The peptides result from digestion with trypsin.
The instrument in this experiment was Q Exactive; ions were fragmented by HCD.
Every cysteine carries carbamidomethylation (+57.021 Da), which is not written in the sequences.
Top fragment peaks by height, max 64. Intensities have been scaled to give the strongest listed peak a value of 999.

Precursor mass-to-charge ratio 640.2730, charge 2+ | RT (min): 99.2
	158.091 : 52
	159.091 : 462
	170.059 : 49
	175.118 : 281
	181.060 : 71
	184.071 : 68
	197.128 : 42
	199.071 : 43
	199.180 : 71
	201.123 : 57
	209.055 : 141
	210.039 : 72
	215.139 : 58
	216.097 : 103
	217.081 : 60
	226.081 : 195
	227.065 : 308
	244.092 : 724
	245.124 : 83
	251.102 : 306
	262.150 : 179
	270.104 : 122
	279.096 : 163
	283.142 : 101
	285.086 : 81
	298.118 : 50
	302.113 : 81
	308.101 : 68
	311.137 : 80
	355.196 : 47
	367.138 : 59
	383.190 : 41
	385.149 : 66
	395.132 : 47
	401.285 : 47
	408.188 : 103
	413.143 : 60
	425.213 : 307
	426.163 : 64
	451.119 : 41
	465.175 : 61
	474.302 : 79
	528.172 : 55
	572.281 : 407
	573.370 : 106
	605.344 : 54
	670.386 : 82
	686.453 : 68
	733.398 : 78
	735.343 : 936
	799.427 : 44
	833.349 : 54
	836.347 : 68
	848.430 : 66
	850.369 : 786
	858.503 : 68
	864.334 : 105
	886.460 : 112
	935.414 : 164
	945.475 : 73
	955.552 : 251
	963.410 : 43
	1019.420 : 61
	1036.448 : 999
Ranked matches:
- DQWDYFYSR [99%]
Elemental formula: C60H74N14O18 | Monoisotopic mass: 1278.5306 Da | Precursor error: +0.7 ppm | Intensity explained: 71% | Order not shown by the fragments: D1-Q2
Identified fragments:
| m/z | ion |
|---|---|
| 158.091 | y1-NH3 |
| 159.091 | W immonium |
| 175.118 | y1 |
| 216.097 | a2 |
| 226.081 | b2-H2O |
| 227.065 | b2-NH3 |
| 244.092 | b2 |
| 245.124 | y2-NH3 |
| 251.102 | int. YS |
| 262.150 | y2 |
| 279.096 | int. DY |
| 283.142 | int. YF-CO |
| 302.113 | int. WD |
| 311.137 | int. YF |
| 408.188 | y3-NH3 |
| 413.143 | b3-NH3 |
| 425.213 | y3 |
| 426.163 | int. DYF |
| 465.175 | int. WDY |
| 528.172 | b4-NH3 |
| 572.281 | y4 |
| 735.343 | y5 |
| 833.349 | y6-NH3 |
| 850.369 | y6 |
| 1019.420 | y7-NH3 |
| 1036.448 | y7 |